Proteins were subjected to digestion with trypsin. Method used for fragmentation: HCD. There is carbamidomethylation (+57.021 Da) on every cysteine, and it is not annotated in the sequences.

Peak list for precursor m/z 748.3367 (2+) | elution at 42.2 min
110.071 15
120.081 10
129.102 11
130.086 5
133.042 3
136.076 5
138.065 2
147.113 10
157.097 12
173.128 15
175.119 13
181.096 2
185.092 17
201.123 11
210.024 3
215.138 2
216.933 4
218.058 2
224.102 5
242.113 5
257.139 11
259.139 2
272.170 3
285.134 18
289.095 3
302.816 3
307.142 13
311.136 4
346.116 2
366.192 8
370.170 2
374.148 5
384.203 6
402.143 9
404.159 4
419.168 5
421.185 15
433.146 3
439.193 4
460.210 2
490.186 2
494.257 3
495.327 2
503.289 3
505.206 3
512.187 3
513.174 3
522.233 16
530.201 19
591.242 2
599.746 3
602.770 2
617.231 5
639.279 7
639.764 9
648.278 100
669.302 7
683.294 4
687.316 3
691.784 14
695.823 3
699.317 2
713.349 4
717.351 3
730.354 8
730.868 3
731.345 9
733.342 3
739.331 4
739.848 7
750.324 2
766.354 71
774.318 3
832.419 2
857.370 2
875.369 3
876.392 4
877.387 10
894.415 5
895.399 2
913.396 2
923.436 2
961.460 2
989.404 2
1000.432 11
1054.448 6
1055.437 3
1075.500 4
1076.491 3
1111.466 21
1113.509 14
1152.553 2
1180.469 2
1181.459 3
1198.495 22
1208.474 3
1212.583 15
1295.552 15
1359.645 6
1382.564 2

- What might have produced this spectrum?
  ISPSGCQPFTNCK
Estimated probability: 99%

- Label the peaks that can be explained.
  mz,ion
147.113,y1
307.142,y2
421.185,y3
522.233,y4
669.302,y5
766.354,y6
894.415,y7
1054.448,y8
1111.466,y9
1198.495,y10
599.746,y10 2+
1295.552,y11
648.278,y11 2+
1382.564,y12
201.123,b2
1075.500,b10
129.102,y1-H2O
130.086,y1-NH3
404.159,y3-NH3
505.206,y4-NH3
876.392,y7-H2O
877.387,y7-NH3
439.193,y7-NH3 2+
1181.459,y10-NH3
591.242,y10-NH3 2+
639.279,y11-H2O 2+
639.764,y11-NH3 2+
173.128,a2
739.331,precursor-H2O 2+
157.097,internal-SP-CO
185.092,internal-SP
218.058,internal-GC
224.102,internal-PSG-H2O
242.113,internal-PSG
289.095,internal-CQ
346.116,internal-GCQ
402.143,internal-PSGC
530.201,internal-PSGCQ
120.081,imm F
133.042,imm C(cam)